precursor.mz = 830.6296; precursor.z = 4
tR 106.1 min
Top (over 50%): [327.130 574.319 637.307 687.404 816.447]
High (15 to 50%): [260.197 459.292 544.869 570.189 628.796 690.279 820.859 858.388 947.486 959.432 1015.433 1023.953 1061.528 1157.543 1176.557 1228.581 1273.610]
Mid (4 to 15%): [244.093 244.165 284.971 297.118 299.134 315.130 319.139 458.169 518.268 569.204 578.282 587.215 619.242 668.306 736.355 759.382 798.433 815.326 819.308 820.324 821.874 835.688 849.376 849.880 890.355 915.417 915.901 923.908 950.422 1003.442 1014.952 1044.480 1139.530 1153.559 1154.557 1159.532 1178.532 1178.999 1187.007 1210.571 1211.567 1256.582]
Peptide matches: {"ENAGGKETQELAKDEDMAEPDNMEIDAQIK": "99%"}
Molecular formula: C135H219N37O56S2
Precursor mass error: +0.8 ppm
Explained intensity: 76%
Bond coverage: 18 of 29
Order not fixed by the main ion series: E1-N2, G4-Q9, E10-L11, K13-D14, E15-D16, A27-Q28, I29-K30
Marked peaks: 260.197 (y2); 459.292 (y4); 574.319 (y5); 687.404 (y6); 816.447 (y7); 947.486 (y8); 1061.528 (y9); 1176.557 (y10); 1273.610 (y11); 637.307 (y11^2); 244.093 (b2); 315.130 (b3); 915.417 (b9); 1157.543 (b11); 1228.581 (b12); 736.355 (b14^2); 858.388 (b16^2); 923.908 (b17^2); 959.432 (b18^2); 1023.953 (b19^2); 1187.007 (b22^2); 798.433 (y7-18); 1159.532 (y10-17); 1256.582 (y11-17); 628.796 (y11-17^2); 915.901 (y16-18^2); 297.118 (b3-18); 668.306 (b7-18); 1139.530 (b11-18); 1210.571 (b12-18); 849.376 (b16-18^2); 849.880 (b16-17^2); 950.422 (b18-18^2); 1014.952 (b19-18^2); 1015.433 (b19-17^2); 327.130 (PDN internal); 458.169 (PDNM internal); 587.215 (PDNME internal); 1211.567 (b12-18 13C)

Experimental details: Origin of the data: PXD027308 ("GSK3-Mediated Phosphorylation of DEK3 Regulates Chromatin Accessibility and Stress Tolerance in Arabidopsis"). The sample was sourced from Arabidopsis thaliana. Conditions of this sample: material: seedling nuclei; time: 10 days old; genotype: DEK3-GFP wild type; treatment: GFP immunoprecipitation; extract: anti-GFP pull-down of cross-linked nuclear extract. Proteins were subjected to digestion with trypsin. Precursors were fragmented using HCD; instrument: Q Exactive.